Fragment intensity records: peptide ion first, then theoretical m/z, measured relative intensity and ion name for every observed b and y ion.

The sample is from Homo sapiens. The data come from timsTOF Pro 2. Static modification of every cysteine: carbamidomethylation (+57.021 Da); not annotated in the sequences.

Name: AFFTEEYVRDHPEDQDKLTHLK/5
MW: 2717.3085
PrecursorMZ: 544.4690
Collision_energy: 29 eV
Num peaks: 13
397.256 58 y3
498.303 21 y4
611.388 22 y5
613.822 98 y10 2+
662.349 81 y11 2+
739.482 40 y6
788.392 100 y13 2+
854.509 48 y7
866.442 25 y14 2+
987.446 17 b8
997.508 66 y16 2+
1062.029 59 y17 2+
1323.690 45 y11

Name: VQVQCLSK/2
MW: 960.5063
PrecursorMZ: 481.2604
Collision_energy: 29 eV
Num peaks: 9
228.134 26 b2
234.145 25 y2
347.229 14 y3
455.261 24 b4
507.260 27 y4
615.292 15 b5
635.318 29 y5
734.387 100 y6
862.445 49 y7

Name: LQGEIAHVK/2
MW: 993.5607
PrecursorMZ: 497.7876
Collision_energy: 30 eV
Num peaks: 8
242.150 19 b2
383.240 50 y3
428.214 52 b4
454.277 100 y4
567.361 43 y5
696.404 35 y6
753.425 78 y7
881.484 21 y8

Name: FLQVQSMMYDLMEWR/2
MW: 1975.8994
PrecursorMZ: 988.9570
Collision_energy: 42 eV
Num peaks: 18
361.198 33 y2
389.218 99 b3
488.287 78 b4
490.241 45 y3
616.345 40 b5
703.377 52 b6
734.365 70 y5
834.418 66 b7
849.392 100 y6
965.458 21 b8
1012.456 39 y7
1128.522 35 b9
1143.496 45 y8
1274.537 61 y9
1356.633 22 b11
1361.569 84 y10
1489.627 28 y11
1588.696 44 y12

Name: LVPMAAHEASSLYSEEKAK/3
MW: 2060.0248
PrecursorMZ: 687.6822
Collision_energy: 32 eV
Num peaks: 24
310.213 14 b3
346.245 24 y3
427.716 25 y7 2+
475.287 20 y4
484.258 4 y8 2+
604.311 20 b12 2+
604.330 29 y5
671.330 13 y12 2+
691.362 11 y6
729.358 18 b14 2+
739.860 14 y13 2+
775.378 6 y14 2+
810.897 14 y15 2+
854.425 24 y7
876.417 12 y16 2+
924.943 100 y17 2+
957.967 23 b18 2+
967.509 12 y8
1054.542 5 y9
1094.530 10 b11
1141.573 15 y10
1212.611 7 y11
1341.653 8 y12
1478.712 9 y13

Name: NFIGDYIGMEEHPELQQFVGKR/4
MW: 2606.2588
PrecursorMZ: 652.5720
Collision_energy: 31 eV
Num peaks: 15
360.235 48 y3
431.748 100 y7 2+
601.338 61 y10 2+
606.372 69 y5
669.867 47 y11 2+
734.431 51 y6
892.941 63 y15 2+
949.483 57 y16 2+
975.573 50 y8
1031.015 22 y17 2+
1088.528 58 y18 2+
1104.616 74 y9
1117.039 30 y19 2+
1124.523 48 b19 2+
1201.669 56 y10

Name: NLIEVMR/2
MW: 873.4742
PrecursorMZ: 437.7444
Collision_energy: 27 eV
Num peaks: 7
228.134 5 b2
306.159 5 y2
341.218 5 b3
405.228 11 y3
534.270 68 y4
647.354 100 y5
760.439 11 y6

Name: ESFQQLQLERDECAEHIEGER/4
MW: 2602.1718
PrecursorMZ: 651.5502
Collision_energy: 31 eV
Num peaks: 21
304.162 36 y2
361.183 40 y3
370.688 99 y6 2+
435.209 33 y7 2+
490.226 40 y4
492.209 45 b4
550.743 45 y9 2+
603.310 100 y5
615.264 51 y10 2+
733.352 35 b6
740.369 63 y6
750.828 54 y12 2+
815.350 62 y13 2+
861.410 24 b7
869.411 34 y7
871.892 51 y14 2+
935.921 53 y15 2+
940.448 33 y8
992.463 21 y16 2+
1056.492 27 y17 2+
1057.484 35 b17 2+

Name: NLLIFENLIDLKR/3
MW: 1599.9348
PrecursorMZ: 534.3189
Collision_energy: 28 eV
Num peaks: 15
303.214 26 y2
341.218 52 b3
416.298 35 y3
500.793 3 y8 2+
531.325 100 y4
574.327 46 y9 2+
630.869 52 y10 2+
644.409 98 y5
687.411 47 y11 2+
730.413 33 b6
757.493 30 y6
844.456 7 b7
871.536 66 y7
1000.579 24 y8
1147.647 13 y9